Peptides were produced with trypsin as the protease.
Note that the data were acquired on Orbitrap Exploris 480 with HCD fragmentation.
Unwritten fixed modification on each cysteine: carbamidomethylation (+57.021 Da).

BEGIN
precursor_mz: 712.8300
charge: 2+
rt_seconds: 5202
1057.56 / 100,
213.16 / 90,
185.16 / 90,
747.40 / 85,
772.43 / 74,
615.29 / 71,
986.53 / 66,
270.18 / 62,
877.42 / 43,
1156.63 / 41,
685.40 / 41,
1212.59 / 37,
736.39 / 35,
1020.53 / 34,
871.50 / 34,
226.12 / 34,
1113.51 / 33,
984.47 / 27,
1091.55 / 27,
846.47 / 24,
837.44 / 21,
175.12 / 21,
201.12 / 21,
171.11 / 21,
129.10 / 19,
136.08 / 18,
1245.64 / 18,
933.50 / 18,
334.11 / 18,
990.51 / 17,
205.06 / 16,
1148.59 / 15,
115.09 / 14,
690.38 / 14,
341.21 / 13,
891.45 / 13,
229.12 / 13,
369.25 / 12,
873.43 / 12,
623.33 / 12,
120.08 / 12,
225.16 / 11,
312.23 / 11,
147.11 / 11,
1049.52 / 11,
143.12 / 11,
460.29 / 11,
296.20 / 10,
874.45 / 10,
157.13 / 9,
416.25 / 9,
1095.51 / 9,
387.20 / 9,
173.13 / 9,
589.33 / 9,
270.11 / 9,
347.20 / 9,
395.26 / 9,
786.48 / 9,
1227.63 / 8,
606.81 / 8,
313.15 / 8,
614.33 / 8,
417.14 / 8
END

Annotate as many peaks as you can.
{"175.12": "y_1", "387.20": "y_3", "615.29": "y_5", "877.42": "y_7", "990.51": "y_8", "1091.55": "y_9", "205.06": "b_2", "334.11": "b_3", "417.14": "b_4-H2O", "136.08": "immonium Y"}

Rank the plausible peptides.
1. M[Oxidation]GETLYVPMPDR - almost certain, 98%